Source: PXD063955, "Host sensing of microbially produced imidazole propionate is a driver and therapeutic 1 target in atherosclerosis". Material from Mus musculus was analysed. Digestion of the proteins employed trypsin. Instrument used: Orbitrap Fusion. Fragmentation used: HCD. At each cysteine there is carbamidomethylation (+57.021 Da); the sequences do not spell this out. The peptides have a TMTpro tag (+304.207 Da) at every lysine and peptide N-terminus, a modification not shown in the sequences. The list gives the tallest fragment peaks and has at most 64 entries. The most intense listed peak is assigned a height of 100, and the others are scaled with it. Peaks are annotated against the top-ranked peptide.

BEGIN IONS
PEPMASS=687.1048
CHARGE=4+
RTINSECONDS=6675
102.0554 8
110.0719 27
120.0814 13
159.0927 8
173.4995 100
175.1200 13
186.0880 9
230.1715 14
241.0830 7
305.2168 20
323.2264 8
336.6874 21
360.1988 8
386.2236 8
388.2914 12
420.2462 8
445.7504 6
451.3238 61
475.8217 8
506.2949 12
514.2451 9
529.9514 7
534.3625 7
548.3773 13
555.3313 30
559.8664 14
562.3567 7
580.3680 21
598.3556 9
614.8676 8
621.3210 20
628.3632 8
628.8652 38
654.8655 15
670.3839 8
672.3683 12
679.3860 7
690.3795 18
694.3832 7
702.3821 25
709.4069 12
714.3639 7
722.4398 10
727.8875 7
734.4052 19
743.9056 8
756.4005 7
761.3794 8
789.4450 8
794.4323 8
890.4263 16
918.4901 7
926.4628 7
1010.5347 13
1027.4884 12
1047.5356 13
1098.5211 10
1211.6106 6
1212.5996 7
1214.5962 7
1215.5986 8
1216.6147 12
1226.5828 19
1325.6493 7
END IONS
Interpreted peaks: 102.0554 imm E, 120.0814 imm F, 305.2168 intact tag, 451.3238 y1, 555.3313 b4^2, 562.3567 y2-H2O, 580.3680 y2, 628.8652 b5^2, 702.3821 b6^2, 709.4069 y3, 743.9056 b7-H2O^2, 794.4323 b8-H2O^2, 926.4628 b10^2
Likeliest peptide: KQEDFM(+15.99)TTMDANEEK
Certainty: low, 60%
Other contenders: KQEDFMTTM(+15.99)DANEEK [low, 40%]
From protein: Spectrin beta chain, non-erythrocytic 1 (Sptbn1, Q62261) | Position in protein: 1210-1224